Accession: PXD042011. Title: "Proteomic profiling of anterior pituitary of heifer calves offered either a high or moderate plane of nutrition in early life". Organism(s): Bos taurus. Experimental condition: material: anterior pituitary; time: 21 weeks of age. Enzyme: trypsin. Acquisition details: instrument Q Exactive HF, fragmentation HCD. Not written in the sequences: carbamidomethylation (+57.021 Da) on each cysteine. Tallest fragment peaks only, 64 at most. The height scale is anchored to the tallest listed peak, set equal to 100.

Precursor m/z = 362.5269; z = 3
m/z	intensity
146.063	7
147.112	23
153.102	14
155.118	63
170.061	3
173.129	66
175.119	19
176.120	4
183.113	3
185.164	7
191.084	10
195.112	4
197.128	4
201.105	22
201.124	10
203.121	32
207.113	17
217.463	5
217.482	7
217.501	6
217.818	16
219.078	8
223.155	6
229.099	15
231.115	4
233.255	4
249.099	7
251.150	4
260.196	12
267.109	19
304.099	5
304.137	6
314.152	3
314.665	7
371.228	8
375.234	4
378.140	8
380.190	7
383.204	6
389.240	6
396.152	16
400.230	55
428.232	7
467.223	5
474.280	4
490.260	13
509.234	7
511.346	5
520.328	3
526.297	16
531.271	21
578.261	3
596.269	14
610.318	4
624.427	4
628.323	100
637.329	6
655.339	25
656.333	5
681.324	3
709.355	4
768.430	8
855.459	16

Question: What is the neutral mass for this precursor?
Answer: That works out to 1084.559 Da: (m/z − 1.00728) × 3.

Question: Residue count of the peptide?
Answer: Its length is 9 residues.

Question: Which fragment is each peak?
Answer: 147.112 y1, 260.196 y2, 389.240 y3, 526.297 y4, 655.339 y5, 768.430 y6, 855.459 y7, 428.232 y7^2, 231.115 b2, 371.228 y3-18, 637.329 y5-18, 203.121 a2

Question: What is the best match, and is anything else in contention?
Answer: {"VMSIEHEIK": 0.99}

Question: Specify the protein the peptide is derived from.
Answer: Signal transducer and activator of transcription (STAT1, A0A3Q1ME65), residues 221 to 229.

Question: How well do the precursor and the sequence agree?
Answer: Taking 362.5268 as the calculated m/z, the error equals +0.2 ppm.

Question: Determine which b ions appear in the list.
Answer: b2.

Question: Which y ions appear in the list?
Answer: y1, y2, y3, y4, y5, y6 and y7.